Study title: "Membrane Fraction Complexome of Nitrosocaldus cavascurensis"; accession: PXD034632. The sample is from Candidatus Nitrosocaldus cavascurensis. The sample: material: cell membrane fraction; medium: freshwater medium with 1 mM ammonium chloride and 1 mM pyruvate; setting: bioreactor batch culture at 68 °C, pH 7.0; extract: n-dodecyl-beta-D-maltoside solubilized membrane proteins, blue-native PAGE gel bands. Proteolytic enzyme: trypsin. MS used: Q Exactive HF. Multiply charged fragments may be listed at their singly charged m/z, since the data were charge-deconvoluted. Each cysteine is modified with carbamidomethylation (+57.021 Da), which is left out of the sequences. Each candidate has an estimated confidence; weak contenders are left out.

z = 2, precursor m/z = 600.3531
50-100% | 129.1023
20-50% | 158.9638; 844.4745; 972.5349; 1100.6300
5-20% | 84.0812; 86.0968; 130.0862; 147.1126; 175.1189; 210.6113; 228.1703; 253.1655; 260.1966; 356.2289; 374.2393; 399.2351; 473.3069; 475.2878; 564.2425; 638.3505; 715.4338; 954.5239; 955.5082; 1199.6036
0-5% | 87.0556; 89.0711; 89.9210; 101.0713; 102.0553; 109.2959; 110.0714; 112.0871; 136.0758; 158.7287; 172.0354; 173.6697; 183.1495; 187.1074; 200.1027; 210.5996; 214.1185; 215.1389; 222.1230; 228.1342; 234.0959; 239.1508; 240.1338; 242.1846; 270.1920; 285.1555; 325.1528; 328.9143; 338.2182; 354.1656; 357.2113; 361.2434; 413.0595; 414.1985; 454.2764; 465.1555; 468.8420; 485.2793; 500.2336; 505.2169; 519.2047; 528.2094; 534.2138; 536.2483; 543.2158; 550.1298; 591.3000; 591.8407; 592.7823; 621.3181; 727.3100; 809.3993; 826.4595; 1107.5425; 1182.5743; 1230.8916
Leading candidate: VKQEIEVNIK
Confidence: 99%
Modified residues: none
Elemental formula: C53H94N14O17
Calculated monoisotopic mass: 1198.6921 Da
Precursor mass error: -0.4 ppm
Matched intensity: 64%
Cleavages seen: 8 of 9
Source protein: Fe-S oxidoreductase (NCAV_0726, A0A2K5AQL7)
Residues whose order the peaks leave open: I5-E6
Interpreted peaks: y(1) at 147.1126, y(2) at 260.1966, y(3) at 374.2393, y(4) at 473.3069, y(6) at 715.4338, y(7) at 844.4745, y(8) at 972.5349, y(9) at 1100.6300, b(2) at 228.1703, b(3) at 356.2289, b(7) at 826.4595, y(1)-18 at 129.1023, y(1)-17 at 130.0862, y(2)-18 at 242.1846, y(3)-17 at 357.2113, y(8)-18 at 954.5239, y(8)-17 at 955.5082, b(3)-18 at 338.2182, parent-17^2 at 591.8407, VN internal at 214.1185, NI internal at 228.1342, QEIE internal at 500.2336, imm K-17 at 84.0812, imm L/I at 86.0968, imm N at 87.0556, imm Q at 101.0713, imm E at 102.0553